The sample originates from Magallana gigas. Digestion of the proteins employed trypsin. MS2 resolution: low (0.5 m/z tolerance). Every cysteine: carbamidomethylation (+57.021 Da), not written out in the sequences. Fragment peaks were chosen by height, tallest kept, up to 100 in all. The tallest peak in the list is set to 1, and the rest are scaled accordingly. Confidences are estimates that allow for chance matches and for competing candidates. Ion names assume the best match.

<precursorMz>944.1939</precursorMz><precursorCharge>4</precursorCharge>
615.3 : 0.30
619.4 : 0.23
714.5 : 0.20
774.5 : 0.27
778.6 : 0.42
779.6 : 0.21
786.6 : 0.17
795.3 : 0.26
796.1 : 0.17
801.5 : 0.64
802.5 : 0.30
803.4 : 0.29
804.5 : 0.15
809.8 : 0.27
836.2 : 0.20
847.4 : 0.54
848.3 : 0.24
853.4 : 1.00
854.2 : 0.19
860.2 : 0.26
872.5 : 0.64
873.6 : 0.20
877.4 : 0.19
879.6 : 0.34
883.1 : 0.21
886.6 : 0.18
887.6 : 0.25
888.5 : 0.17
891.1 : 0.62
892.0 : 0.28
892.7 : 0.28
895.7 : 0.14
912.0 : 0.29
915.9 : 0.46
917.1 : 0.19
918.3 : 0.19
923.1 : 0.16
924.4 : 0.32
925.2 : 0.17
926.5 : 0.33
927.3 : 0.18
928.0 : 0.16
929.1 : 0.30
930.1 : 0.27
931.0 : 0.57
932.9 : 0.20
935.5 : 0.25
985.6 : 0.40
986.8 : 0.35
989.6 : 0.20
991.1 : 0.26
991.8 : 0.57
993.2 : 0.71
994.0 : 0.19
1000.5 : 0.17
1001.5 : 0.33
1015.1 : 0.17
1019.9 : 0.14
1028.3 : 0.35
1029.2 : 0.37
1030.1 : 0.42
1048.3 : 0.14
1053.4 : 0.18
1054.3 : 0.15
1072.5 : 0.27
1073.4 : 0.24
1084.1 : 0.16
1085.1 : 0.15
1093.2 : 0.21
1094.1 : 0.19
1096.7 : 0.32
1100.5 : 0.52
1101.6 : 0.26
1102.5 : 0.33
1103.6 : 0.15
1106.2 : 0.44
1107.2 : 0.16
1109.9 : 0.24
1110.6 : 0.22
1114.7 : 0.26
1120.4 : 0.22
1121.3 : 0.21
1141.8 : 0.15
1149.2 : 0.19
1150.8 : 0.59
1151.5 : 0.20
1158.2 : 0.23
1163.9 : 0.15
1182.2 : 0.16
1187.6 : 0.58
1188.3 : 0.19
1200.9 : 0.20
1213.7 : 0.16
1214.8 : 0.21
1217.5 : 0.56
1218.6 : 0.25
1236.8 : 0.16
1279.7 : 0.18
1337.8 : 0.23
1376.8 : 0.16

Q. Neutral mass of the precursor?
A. The m/z less the proton mass (1.00728), all multiplied by 4, is 3772.746 Da.

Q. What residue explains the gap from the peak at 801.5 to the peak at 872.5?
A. A residue mass of 71.0, that of alanine (A), matches the observed gap of 71.0.

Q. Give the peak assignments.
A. 615.3 -> y_5; 714.5 -> y_6 +V; 801.5 -> y_7 +S; 872.5 -> y_8 +A; 985.6 -> y_9 +L; 1100.5 -> y_10 +D; 879.6 -> y_16++; 993.2 -> y_18++ +LN; 1093.2 -> y_20++ +EA; 1150.8 -> y_21++ +D; 1214.8 -> y_22++ +K; 853.4 -> y_23+++ +E; 929.1 -> y_25+++ +ID; 1106.2 -> y_29+++; 1102.5 -> b_9; 1217.5 -> b_10 +D; 1109.9 -> b_19++; 1337.8 -> b_23++; 1096.7 -> b_29+++; 778.6 -> y_14++ or b_20+++; 802.5 -> y_7 isotope; 873.6 -> y_8 isotope; 1101.6 -> y_10 isotope; 1103.6 -> b_9 isotope; 1218.6 -> b_10 isotope

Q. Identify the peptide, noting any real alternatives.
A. DVDETKDWIDEKDEALNSDNFGHDLASVQALQR [0.99]